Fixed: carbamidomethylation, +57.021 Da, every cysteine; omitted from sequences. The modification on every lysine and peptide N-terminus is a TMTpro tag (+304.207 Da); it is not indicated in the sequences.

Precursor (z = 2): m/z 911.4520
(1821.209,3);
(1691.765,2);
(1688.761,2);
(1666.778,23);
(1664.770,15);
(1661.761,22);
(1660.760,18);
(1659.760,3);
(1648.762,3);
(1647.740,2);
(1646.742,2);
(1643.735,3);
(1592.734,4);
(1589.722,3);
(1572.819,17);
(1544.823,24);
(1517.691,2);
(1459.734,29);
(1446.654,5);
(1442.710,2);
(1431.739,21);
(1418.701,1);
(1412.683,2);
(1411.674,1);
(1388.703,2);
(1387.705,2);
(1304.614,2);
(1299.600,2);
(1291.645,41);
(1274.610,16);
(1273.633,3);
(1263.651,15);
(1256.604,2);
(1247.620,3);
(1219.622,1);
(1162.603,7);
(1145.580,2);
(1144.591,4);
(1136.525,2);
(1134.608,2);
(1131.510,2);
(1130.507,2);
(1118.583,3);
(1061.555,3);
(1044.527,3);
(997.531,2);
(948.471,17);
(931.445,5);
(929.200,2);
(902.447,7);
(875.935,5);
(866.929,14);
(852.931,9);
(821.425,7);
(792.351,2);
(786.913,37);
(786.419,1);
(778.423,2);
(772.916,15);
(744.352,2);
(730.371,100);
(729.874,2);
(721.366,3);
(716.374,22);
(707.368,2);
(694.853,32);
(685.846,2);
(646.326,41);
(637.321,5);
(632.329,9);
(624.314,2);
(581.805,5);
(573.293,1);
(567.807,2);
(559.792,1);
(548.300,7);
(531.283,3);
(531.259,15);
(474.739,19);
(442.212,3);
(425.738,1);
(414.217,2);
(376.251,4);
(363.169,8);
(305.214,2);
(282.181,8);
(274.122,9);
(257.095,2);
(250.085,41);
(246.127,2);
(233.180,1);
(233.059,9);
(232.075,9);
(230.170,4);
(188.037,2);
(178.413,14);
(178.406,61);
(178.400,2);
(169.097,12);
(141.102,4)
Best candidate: AGDREDITEPAICA [confident, 99%]
Modifications: only the fixed ones
Mass error: -0.3 ppm
Share of listed intensity explained: 64%
Neutral mass: 1820.889 Da
Specificity: one end was not made by the enzyme
Fragment ions: 141.102 (internal-PA-28), 169.097 (internal-PA), 232.075 (y2-18), 246.127 (internal-IC-28), 250.085 (y2), 274.122 (internal-IC), 282.181 (internal-PAI), 305.214 (cleaved tag), 363.169 (y3), 376.251 (b1), 442.212 (internal-PAIC), 531.259 (y5), 531.283 (b7^2), 548.300 (b3), 573.293 (b8-17^2), 581.805 (b8^2), 637.321 (b9-18^2), 646.326 (b9^2), 685.846 (b10-18^2), 694.853 (b10^2), 721.366 (b11-18^2), 730.371 (b11^2), 786.913 (b12^2), 866.929 (b13^2), 902.447 (prec-18^2), 931.445 (b6-17), 948.471 (b6), 1044.527 (b7-17), 1061.555 (b7), 1134.608 (a8), 1144.591 (b8-18), 1145.580 (b8-17), 1162.603 (b8), 1256.604 (y11-18), 1263.651 (a9), 1273.633 (b9-18), 1274.610 (y11), 1291.645 (b9), 1388.703 (b10), 1431.739 (a11), 1442.710 (b11-17), 1446.654 (y13), 1459.734 (b11), 1544.823 (a12), 1572.819 (b12)

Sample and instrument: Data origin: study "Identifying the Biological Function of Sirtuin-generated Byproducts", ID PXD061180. The biological material was derived from Homo sapiens. Conditions of this sample: strain: HCT116; material: cell lysate; extract: soluble fraction after 48-58 °C heat gradient; multiplexed treatments: water control, O-acetyl-ADP-ribose, ADP-ribose, nicotinamide, NAD, AMP (1 mM each). The sample was digested using trypsin. MS instrument: Orbitrap Fusion Lumos | fragmentation: HCD.